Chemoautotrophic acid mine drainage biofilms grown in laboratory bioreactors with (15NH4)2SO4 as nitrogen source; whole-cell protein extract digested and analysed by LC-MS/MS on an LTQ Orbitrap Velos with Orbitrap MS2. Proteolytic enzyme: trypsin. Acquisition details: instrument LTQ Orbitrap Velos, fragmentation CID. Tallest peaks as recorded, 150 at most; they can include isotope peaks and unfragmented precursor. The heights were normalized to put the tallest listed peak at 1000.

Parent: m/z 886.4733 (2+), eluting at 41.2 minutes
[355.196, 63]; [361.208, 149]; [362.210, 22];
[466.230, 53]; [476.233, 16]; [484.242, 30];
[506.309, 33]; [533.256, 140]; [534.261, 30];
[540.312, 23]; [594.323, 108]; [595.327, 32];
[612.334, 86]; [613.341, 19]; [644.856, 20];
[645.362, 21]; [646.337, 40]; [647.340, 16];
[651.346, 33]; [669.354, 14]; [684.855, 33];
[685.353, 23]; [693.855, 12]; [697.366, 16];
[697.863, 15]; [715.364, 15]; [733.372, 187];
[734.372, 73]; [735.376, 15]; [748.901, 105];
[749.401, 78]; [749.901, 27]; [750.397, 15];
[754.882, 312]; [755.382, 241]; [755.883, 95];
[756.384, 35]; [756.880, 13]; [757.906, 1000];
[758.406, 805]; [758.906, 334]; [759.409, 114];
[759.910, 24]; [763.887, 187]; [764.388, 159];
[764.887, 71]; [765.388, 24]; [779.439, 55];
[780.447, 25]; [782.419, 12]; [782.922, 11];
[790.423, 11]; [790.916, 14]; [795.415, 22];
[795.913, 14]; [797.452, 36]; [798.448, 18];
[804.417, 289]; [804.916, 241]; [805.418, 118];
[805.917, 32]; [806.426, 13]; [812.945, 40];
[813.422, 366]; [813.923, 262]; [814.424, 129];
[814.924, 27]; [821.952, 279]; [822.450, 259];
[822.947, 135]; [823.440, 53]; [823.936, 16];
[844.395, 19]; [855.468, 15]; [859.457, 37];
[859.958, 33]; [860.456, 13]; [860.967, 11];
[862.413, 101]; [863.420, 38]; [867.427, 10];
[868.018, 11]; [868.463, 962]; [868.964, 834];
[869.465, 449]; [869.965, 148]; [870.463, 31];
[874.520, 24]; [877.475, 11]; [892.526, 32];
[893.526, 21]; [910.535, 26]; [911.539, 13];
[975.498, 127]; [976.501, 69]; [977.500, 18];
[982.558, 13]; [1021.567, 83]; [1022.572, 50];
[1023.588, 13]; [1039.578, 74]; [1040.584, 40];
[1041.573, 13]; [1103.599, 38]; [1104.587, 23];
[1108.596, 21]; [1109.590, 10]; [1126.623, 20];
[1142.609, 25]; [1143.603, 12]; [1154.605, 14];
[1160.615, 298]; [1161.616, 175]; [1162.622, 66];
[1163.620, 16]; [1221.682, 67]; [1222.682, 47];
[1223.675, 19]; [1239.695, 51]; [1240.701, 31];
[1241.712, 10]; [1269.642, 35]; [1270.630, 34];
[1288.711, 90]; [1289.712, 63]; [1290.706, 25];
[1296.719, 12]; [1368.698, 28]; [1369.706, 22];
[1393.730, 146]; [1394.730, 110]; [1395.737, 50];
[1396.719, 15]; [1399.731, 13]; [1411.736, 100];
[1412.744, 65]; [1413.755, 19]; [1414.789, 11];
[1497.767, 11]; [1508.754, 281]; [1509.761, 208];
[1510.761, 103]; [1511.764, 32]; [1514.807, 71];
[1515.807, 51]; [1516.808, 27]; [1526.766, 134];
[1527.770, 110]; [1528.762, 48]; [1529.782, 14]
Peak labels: y3 361.208 | y4 476.233 | y5 533.256 | y6 646.337 | y7 733.372 | y8 862.413 | y9 975.498 | y10 1103.599 | y11 1160.615 | y12 1288.711 | y12^2 644.856 | y14 1514.807 | y14^2 757.906 | y15^2 821.952 | b3 355.196 | b4 484.242 | b5 612.334 | b6 669.354 | b7 797.452 | b8 910.535 | b9 1039.578 | b11 1239.695 | b12 1296.719 | b13 1411.736 | b14 1526.766 | b14^2 763.887 | b15^2 813.422 | y7-H2O 715.364 | y11-H2O 1142.609 | y13-H2O 1399.731 | y14-NH3 1497.767 | y14-H2O^2 748.901 | y15-H2O^2 812.945 | b4-H2O 466.230 | b5-H2O 594.323 | b6-H2O 651.346 | b7-H2O 779.439 | b8-H2O 892.526 | b9-H2O 1021.567 | b10-H2O 1108.596 | b11-H2O 1221.682 | b13-H2O 1393.730 | b13-H2O^2 697.366 | b14-H2O 1508.754 | b14-H2O^2 754.882 | b15-H2O^2 804.417 | p-H2O^2 877.475 | PQ(deam)KGK internal 540.312 | y3+i 362.210 | y5+i 534.261 | b5-H2O+i 595.327 | b5+i 613.341 | y12^2+i 645.362 | y6+i 647.340 | b13-H2O^2+i 697.863 | y7+i 734.372 | y7+2i 735.376 | y14-H2O^2+i 749.401 | y14-H2O^2+2i 749.901 | y14-H2O^2+3i 750.397 | b14-H2O^2+i 755.382 | b14-H2O^2+2i 755.883 | b14-H2O^2+3i 756.384 | y14^2+i 758.406 | y14^2+2i 758.906 | y14^2+3i 759.409 | b14^2+i 764.388 | b14^2+2i 764.887 | b14^2+3i 765.388 | b7-H2O+i 780.447 | b15-H2O^2+i 804.916 | b15-H2O^2+2i 805.418 | b15-H2O^2+3i 805.917 | b15^2+i 813.923 | b15^2+2i 814.424 | b15^2+3i 814.924 | y15^2+i 822.450 | y15^2+2i 822.947 | y8+i 863.420 | b8-H2O+i 893.526 | b8+i 911.539 | y9+i 976.501 | y9+2i 977.500 | b9-H2O+i 1022.572 | b9+i 1040.584 | b10-H2O+i 1109.590 | y11-H2O+i 1143.603 | y11+i 1161.616 | y11+2i 1162.622 | y11+3i 1163.620 | b11-H2O+i 1222.682 | b11-H2O+2i 1223.675 | b11+i 1240.701 | b11+2i 1241.712 | y12+i 1289.712 | y12+2i 1290.706 | b13-H2O+i 1394.730 | b13-H2O+2i 1395.737 | b13+i 1412.744 | b13+2i 1413.755 | b14-H2O+i 1509.761 | b14-H2O+2i 1510.761 | b14-H2O+3i 1511.764 | y14+i 1515.807 | y14+2i 1516.808 | b14+i 1527.770 | b14+2i 1528.762
Sequence: EKPQ(deam)KGKIESIGDDVK
Confidence: secure
Mods: deamidation on Q4
Chemical formula: C76H130N20O28
Calculated monoisotopic mass: 1770.9363 Da
Precursor error: -2.4 ppm
Intensity explained: 77%
Cleavages seen: 15 of 15
Order not fixed by the main ion series: none